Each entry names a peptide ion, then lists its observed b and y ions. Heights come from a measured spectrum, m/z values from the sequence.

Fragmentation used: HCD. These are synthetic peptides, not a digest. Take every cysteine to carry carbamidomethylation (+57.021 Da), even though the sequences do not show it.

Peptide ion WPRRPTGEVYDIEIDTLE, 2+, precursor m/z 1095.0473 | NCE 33
'679.336': 100 [b11^2]
'914.455': 81 [b15^2]
'800.399': 24 [b13^2]
'964.979': 6 [b16^2]
'856.941': 5 [b14^2]
'953.481': 5 [y16^2]
'1021.521': 5 [b17^2]
'596.342': 4 [b4]
'735.878': 4 [b12^2]
'1357.665': 4 [b11]
'148.060': 3 [y1]
'261.145': 3 [y2]
'621.823': 3 [b10^2]
'832.430': 3 [y7]
'851.464': 2 [b7]
'947.457': 2 [y8]
'1002.008': 2 [y17^2]

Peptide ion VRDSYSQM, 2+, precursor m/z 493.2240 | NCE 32
'621.299': 100 [b5]
'150.058': 82 [y1]
'708.331': 73 [b6]
'836.390': 54 [b7]
'458.236': 39 [b4]
'371.204': 9 [b3]
'354.669': 8 [b6^2]
'256.177': 7 [b2]
'278.117': 5 [y2]
'229.622': 2 [b4^2]

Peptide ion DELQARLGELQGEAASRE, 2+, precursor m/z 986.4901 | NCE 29
'928.977': 100 [y17^2]
'864.455': 40 [y16^2]
'912.964': 17 [b17^2]
'533.268': 15 [y5]
'960.474': 10 [y9]
'1012.506': 9 [b9]
'1146.539': 8 [y11]
'245.077': 6 [b2]
'1259.623': 6 [y12]
'713.358': 5 [b6]
'719.332': 5 [y7]
'847.390': 5 [y8]
'358.161': 4 [b3]
'486.219': 3 [b4]
'743.884': 3 [y14^2]
'1253.648': 3 [b11]
'1439.713': 3 [b13]
'391.194': 2 [y3]
'462.231': 2 [y4]
'557.257': 2 [b5]
'708.365': 2 [y13^2]
'720.360': 2 [b13^2]
'791.397': 2 [b15^2]
'807.913': 2 [y15^2]
'826.442': 2 [b7]
'1089.517': 2 [y10]
'1125.590': 2 [b10]
'304.162': 1 [y2]
'755.878': 1 [b14^2]
'883.463': 1 [b8]

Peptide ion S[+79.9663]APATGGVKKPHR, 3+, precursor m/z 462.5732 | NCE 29
'574.338': 100 [y11^2]
'525.812': 47 [y10^2]
'409.231': 24 [y3]
'490.293': 24 [y9^2]
'175.119': 6 [y1]
'439.770': 6 [y8^2]
'537.326': 6 [y4]
'609.857': 6 [y12^2]
'269.166': 3 [y4^2]
'665.421': 3 [y5]
'205.119': 2 [y3^2]
'878.532': 2 [y8]
'979.580': 2 [y9]

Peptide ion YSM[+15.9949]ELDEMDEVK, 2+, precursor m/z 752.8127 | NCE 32
'865.361': 100 [y7]
'978.445': 71 [y8]
'1107.487': 63 [y9]
'246.181': 41 [y2]
'750.334': 40 [y6]
'147.113': 39 [y1]
'490.251': 36 [y4]
'621.291': 32 [y5]
'251.103': 31 [b2]
'1254.523': 22 [y10]
'375.224': 21 [y3]
'1341.555': 18 [y11]
'527.181': 14 [b4]
'398.138': 9 [b3]
'627.765': 5 [y10^2]